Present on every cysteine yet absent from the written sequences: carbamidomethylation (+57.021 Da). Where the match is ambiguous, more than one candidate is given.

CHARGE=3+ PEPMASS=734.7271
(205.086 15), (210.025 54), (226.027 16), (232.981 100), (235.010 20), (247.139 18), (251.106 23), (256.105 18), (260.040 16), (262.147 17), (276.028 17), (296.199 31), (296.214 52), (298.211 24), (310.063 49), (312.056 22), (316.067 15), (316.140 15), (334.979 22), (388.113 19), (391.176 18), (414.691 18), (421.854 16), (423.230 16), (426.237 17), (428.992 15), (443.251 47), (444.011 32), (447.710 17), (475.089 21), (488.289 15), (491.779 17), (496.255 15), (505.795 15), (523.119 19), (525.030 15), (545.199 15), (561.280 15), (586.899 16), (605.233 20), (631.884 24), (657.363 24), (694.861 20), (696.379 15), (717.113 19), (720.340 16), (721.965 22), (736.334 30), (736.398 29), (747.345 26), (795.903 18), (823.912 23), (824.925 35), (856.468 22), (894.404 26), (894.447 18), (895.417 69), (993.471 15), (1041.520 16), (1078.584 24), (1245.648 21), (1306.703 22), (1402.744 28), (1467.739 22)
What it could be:
* VTLELGGKSPNIVFADADLDK (confidence 0.90)
Chemical formula: C98H160N24O33 | Theoretical neutral mass: 2201.1580 Da | Bonds covered: 7 of 20 | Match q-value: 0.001 | Protein match: Aldehyde dehydrogenase 5, mitochondrial (ALD5, P40047) | Neutral mass: 2201.159 Da | Residues whose order the peaks leave open: V1-E4, G6-P10, N11-I12, A15-D16, A17-K21
Peaks accounted for:
mz,ion
561.280,y5
747.345,y7
894.404,y8
447.710,y8++
993.471,y9
823.912,y16++
443.251,b4
491.779,b10++
296.199,b3-H2O
1078.584,b11-H2O

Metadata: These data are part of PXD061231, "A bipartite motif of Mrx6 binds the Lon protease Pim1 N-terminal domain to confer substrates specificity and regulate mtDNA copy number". The sample is from Saccharomyces cerevisiae. For digestion, trypsin was used. The experiment used impact II as its mass spectrometer. Processing: isotope clusters collapsed and converted to charge 1; other peaks left as measured.